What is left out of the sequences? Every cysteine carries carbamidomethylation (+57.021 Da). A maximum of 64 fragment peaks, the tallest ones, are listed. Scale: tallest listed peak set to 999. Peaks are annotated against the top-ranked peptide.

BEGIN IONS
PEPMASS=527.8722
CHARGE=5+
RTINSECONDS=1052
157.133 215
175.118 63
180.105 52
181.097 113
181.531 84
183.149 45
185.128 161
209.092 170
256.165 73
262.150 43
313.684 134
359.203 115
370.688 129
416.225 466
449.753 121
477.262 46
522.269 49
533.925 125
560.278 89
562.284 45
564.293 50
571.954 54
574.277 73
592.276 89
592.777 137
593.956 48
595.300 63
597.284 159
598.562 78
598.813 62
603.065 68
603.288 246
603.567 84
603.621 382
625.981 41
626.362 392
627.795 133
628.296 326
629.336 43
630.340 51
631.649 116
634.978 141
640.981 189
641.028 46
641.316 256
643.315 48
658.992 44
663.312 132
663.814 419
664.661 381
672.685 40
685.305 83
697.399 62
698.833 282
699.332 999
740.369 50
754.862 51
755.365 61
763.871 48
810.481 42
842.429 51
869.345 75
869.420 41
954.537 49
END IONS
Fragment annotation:
y1	175.118
y3 2+	180.105
b2-H2O	209.092
y2	262.150
y6 2+	313.684
y3	359.203
y4	416.225
b6-H2O	603.288
y6	626.362
y7	697.399
b16-H2O 2+	763.871
y8	810.481
y10	954.537
Possible identities: {"EPGVHTGSSRPPAPSSHGSLAPLGPSR": "90%"}
Modified residues: none | Precursor mass error: -0.6 ppm | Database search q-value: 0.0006 | Protein's organism: Homo sapiens | Precursor neutral mass: 2634.325 Da | Order taken from the database: E1-H17, G18-S19, P22-L23

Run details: The sample comes from Homo sapiens. Experimental condition: strain: JVM2; material: nuclear protein extract; genotype: BioID2 only (control); treatment: doxycycline 0.1 ug/mL and biotin 50 uM; time: 24 h; extract: streptavidin pull-down of biotinylated proteins. Digestion enzyme: trypsin. Fragmentation was carried out by HCD, with Orbitrap Fusion Lumos as the instrument.